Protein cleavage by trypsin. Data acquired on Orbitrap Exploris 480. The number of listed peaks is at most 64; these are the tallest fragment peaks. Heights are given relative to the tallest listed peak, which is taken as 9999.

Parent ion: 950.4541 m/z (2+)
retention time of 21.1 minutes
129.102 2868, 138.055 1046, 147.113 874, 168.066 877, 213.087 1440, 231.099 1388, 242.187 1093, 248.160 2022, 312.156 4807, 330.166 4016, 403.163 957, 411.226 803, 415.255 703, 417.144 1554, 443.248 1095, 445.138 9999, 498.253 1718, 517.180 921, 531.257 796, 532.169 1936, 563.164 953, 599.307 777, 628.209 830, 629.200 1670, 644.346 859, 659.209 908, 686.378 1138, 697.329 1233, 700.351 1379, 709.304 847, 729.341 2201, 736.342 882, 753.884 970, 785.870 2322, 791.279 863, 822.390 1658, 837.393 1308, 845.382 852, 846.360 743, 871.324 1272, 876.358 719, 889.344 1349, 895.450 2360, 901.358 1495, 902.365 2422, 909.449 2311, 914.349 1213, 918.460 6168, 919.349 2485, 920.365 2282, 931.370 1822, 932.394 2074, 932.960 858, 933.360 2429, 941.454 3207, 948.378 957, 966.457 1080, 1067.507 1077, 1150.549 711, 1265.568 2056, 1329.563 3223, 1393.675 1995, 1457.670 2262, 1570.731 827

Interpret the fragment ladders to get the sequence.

Precursor (2+) at m/z 950.4541: neutral mass 1898.894 Da.

y ions read from the C-terminal end; the starting point is water plus a proton (19.018):
y1 147.113: +128.095 = K
y2 248.160: +101.047 = T
y3 411.226: +163.066 = Y
y4 498.253: +87.027 = S
y5 599.307: +101.054 = T
y6 700.351: +101.044 = T
y7 837.393: +137.042 = H
y ion 1329.563: +492.170 = residues not identified by this step
y ion 1457.670: +128.107 = K
From: last y ion; to: whole peptide (MH+); difference: 442.23 = residues not identified by this step

b ions in order from the N-terminus, measured from a proton (1.007):
b2 231.099: +230.092 = a mass that would fit E + T, or M + V
b3 330.166: +99.067 = V
b4 443.248: +113.082 = L/I
b6 686.378: +243.130 = a mass that would fit D + K, or R + S

The complement of y 1329.563 lies 115.03 from b 686.378: D
The complement of y 837.393 lies 377.14 from b 686.378: residues not identified by this step

Partial sequence: (230.092 Da)VLKD(377.14 Da)HTTSYTK. I and L are not distinguished.

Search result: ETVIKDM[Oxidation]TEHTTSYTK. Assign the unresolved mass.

230.092: ET, 230.090 by calculation
377.14: M[Oxidation]TE, 377.126 by calculation
Peptide mass: 1898.893 Da (calculated).

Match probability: 99%
Labelled peaks:
y1-H2O: 129.102
y1: 147.113
b2-H2O: 213.087
b2: 231.099
y2: 248.160
b3-H2O: 312.156
b3: 330.166
y3: 411.226
a4: 415.255
b4: 443.248
y4: 498.253
y5: 599.307
b6: 686.378
y12-CH4SO 2+: 697.329
y6: 700.351
y12 2+: 729.341
b13-H2O 2+: 736.342
y13 2+: 785.870
y7: 837.393
p-CH4SO 2+: 918.460
p-H2O 2+: 941.454
y8: 966.457
y9: 1067.507
y11-CH4SO: 1265.568
y11: 1329.563
y12: 1457.670
y13: 1570.731